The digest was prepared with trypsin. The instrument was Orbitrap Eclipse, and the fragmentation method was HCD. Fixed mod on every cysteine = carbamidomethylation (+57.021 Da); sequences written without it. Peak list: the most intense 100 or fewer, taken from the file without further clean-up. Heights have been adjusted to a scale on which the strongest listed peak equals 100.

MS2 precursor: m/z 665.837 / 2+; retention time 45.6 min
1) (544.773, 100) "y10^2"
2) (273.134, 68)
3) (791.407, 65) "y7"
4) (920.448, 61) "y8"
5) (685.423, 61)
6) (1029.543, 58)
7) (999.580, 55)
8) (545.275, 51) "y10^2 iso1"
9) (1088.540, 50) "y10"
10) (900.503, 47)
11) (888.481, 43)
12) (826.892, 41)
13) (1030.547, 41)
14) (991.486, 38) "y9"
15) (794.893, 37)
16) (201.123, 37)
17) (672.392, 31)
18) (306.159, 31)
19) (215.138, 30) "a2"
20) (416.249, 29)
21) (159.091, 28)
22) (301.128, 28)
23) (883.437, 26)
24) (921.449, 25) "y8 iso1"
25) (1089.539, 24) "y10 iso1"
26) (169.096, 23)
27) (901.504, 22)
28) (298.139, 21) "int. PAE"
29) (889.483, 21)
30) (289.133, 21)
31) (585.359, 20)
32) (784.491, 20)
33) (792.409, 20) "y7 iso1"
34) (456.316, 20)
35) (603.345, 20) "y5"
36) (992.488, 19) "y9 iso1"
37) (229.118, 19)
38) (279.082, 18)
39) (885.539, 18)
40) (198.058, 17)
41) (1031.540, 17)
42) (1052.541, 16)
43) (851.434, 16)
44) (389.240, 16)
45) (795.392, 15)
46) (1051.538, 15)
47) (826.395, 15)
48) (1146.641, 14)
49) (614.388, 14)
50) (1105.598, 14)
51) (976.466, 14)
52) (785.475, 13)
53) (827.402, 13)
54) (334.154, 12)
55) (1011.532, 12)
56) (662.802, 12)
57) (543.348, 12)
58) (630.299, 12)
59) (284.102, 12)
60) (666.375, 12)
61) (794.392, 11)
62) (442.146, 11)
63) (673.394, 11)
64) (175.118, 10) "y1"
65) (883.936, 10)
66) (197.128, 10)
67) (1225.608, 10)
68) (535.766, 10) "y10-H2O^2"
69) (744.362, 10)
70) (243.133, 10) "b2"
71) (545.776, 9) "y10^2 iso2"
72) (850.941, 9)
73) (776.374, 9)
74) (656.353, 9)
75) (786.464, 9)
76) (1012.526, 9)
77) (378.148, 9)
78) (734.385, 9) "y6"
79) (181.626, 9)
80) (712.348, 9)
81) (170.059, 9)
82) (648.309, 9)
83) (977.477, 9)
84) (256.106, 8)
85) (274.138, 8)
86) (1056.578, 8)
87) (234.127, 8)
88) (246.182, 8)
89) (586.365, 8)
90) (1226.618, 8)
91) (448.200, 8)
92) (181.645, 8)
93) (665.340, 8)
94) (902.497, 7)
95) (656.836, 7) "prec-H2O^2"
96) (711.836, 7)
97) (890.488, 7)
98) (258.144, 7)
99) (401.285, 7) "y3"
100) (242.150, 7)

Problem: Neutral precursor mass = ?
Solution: Neutral mass: 1329.659 Da; formula: (m/z − 1.00728) × 2.

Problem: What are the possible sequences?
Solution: ELPAEGMSDLIR
ID confidence: 99%
Likely interfering peptide: M[Oxidation]MYPFLDPATK (2+), giving 279.08: b2, 416.25: y4, 442.15: b3, 888.48: y8, 1051.54: y9